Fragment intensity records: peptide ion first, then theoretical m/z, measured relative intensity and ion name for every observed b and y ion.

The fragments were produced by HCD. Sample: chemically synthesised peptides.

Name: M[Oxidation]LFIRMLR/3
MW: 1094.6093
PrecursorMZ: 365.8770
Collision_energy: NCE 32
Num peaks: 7
175.119 100 y1
288.176 23 y4++
288.203 15 y2
344.718 74 y5++
418.252 73 y6++
419.243 19 y3
474.794 15 y7++

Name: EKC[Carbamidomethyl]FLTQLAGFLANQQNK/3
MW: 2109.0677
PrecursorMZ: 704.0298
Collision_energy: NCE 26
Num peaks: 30
147.113 12 y1
258.145 4 b2
261.156 10 y2
389.214 11 y3
408.222 9 y7++
454.221 6 b7++
481.756 6 y8++
510.267 6 y9++
510.763 11 b8++
517.273 8 y4
546.281 9 b9++
565.244 3 b4
574.792 11 b10++
631.316 44 y5
648.326 13 b11++
678.328 8 b5
702.353 100 y6
797.408 6 b14++
815.437 40 y7
907.434 12 b7
925.467 6 b16++
962.505 12 y8
1019.527 60 y9
1020.518 40 b8
1090.564 22 y10
1091.555 20 b9
1148.577 11 b10
1203.648 4 y11
1295.645 10 b11
1408.729 5 b12

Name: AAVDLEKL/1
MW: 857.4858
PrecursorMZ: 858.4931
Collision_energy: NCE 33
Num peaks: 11
143.081 31 b2
242.150 24 b3
260.197 69 y2
357.177 100 b4
389.239 21 y3
470.261 35 b5
502.324 17 y4
599.304 14 b6
617.350 21 y5
716.419 10 y6
727.398 6 b7

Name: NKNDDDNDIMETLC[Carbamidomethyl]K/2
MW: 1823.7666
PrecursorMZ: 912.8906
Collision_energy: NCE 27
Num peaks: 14
243.145 30 b2
307.143 70 y2
357.188 15 b3
420.228 21 y3
521.275 52 y4
650.318 29 y5
781.358 58 y6
855.869 22 y14++
894.442 61 y7
1044.423 19 b9
1123.512 24 y9
1238.539 24 y10
1353.566 19 y11
1582.636 100 y13

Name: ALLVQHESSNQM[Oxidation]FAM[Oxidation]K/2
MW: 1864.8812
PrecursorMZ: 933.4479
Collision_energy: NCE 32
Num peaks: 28
147.113 10 y1
185.128 53 b2
294.148 30 y2
298.213 100 b3
365.185 30 y3
397.281 28 b4
512.254 16 y4
525.340 6 b5
604.307 13 b11++
662.398 18 b6
671.282 14 y11++
677.825 23 b12++
751.359 5 b13++
784.845 10 y13++
791.441 32 b7
841.387 10 y14++
878.473 9 b8
965.505 6 b9
988.423 4 y8
1075.455 20 y9
1079.548 7 b10
1204.497 20 y10
1207.607 10 b11
1341.556 25 y11
1354.642 11 b12
1469.615 7 y12
1501.710 5 b13
1572.748 4 b14

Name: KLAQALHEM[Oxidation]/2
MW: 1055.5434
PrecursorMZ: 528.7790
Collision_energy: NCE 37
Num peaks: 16
166.053 43 y1
242.186 17 b2
295.096 14 y2
313.223 8 b3
381.735 36 b7++
432.155 100 y3
446.256 13 b8++
512.319 9 b5
545.239 19 y4
616.276 24 y5
625.403 47 b6
744.334 8 y6
762.462 24 b7
815.372 64 y7
891.505 5 b8
928.456 21 y8

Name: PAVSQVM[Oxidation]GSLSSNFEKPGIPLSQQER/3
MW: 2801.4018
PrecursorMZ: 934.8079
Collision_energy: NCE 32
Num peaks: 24
169.097 52 b2
175.119 17 y1
268.166 28 b3
355.198 9 b4
483.256 11 b5
562.807 7 y10++
582.325 10 b6
626.854 9 y11++
647.311 7 y5
729.360 5 b7
760.395 5 y6
857.448 76 y7
865.447 8 y15++
873.413 6 b9
1009.021 5 y18++
1027.553 8 y9
1037.532 13 y19++
1111.050 7 y20++
1124.606 100 y10
1160.562 7 b12
1160.584 7 y21++
1252.701 10 y11
1268.129 8 y23++
1381.743 7 y12